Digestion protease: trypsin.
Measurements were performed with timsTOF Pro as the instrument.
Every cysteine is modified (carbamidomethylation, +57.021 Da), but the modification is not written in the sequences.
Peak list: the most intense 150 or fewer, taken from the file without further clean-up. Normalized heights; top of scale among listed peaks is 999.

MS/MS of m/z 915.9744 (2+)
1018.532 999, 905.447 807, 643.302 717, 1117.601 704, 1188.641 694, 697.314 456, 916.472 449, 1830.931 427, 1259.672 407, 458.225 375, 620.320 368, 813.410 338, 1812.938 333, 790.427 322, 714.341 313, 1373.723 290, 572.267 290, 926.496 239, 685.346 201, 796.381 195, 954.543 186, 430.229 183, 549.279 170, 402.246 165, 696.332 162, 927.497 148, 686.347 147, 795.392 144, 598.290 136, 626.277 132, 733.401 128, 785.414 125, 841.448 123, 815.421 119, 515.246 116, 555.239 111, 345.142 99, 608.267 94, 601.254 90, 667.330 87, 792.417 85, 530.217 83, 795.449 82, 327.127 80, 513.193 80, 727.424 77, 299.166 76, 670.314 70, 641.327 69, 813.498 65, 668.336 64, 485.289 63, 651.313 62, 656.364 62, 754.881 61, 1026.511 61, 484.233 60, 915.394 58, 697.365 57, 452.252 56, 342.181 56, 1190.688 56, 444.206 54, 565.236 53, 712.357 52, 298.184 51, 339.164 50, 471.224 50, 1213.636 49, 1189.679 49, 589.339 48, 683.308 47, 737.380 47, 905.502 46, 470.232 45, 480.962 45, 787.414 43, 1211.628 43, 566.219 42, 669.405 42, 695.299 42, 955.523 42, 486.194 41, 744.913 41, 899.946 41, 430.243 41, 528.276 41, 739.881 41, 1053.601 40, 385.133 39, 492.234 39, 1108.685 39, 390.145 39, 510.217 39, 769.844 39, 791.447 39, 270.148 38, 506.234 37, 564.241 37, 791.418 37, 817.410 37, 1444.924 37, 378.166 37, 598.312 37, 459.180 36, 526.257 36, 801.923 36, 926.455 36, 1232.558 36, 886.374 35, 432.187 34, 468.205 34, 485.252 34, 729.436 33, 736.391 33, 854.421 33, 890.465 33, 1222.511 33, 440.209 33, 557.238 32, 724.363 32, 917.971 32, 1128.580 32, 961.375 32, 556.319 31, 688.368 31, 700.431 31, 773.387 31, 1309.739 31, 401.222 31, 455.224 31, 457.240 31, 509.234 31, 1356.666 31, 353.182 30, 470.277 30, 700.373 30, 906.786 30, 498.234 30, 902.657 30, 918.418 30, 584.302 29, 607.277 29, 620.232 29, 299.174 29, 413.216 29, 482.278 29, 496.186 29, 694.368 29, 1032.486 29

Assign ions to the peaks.
402.246: y3, 549.279: y4, 620.320: y5, 733.401: y6, 790.427: y7, 905.447: y8, 1018.532: y9, 1117.601: y10, 1188.641: y11, 1259.672: y12, 1373.723: y13, 345.142: b4, 458.225: b5, 572.267: b6, 643.302: b7, 714.341: b8, 813.410: b9, 926.496: b10, 1211.628: b13, 556.319: y5-64, 669.405: y6-64, 773.387: y7-17, 841.448: y8-64, 954.543: y9-64, 1053.601: y10-64, 792.417: y15-18^2, 327.127: b4-18, 440.209: b5-18, 555.239: b6-17, 626.277: b7-17, 696.332: b8-18, 697.314: b8-17, 795.392: b9-18, 796.381: b9-17, 430.229: a5, 686.347: a8, 785.414: a9, 1830.931: parent, 444.206: internal TDIN, 927.497: b10+i

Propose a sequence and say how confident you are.
#1 GATDINAAVLDGIAM(ox)LNR | very strong, 99%

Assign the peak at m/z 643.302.
At m/z 643.302: b7, corresponding to the first 7 residues (GATDINA), charge 1+.

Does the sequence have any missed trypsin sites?
No missed sites.

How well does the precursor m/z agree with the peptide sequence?
The expected m/z is 915.9726, making the error +2.0 ppm.

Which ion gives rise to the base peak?
m/z 1018.532 is y9: the last 9 residues (LDGIAMLNR), charge 1+.